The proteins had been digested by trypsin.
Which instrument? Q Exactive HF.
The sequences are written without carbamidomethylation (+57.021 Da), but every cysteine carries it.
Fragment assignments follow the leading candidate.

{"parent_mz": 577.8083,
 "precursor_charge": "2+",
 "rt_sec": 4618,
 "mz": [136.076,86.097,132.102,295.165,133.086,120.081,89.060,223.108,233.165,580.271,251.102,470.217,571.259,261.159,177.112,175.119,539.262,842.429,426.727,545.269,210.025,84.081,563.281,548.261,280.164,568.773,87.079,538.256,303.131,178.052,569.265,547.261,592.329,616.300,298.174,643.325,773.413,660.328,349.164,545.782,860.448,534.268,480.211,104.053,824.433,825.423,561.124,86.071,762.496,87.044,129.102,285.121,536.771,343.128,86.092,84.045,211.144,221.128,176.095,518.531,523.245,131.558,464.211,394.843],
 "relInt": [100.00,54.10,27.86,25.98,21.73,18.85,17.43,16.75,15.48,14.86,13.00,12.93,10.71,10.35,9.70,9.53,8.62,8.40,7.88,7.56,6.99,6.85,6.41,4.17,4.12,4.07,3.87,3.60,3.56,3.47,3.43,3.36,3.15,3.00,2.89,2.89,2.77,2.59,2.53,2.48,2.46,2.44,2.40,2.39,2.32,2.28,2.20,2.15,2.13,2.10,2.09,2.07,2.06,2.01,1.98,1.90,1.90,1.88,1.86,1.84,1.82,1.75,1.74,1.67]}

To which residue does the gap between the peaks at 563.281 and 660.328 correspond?
The gap is 97.047, which matches proline (P), residue mass 97.053.

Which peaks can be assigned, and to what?
immonium L/I	86.097
immonium F	120.081
y1	132.102
immonium Y	136.076
internal PL	211.144
internal SY-CO	223.108
a2	233.165
internal SY	251.102
b2	261.159
internal SPL-H2O	280.164
y2	295.165
internal SPL	298.174
internal TGGS	303.131
b6-H2O	545.269
b6	563.281
y5	592.329
b7	660.328
b8	773.413
b9-H2O	842.429
b9	860.448

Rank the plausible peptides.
{"IFTGGSPLSYL": 0.99}

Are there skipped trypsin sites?
No missed cleavages.

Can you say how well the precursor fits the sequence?
Compared with the calculated m/z (577.8082), the error amounts to +0.1 ppm.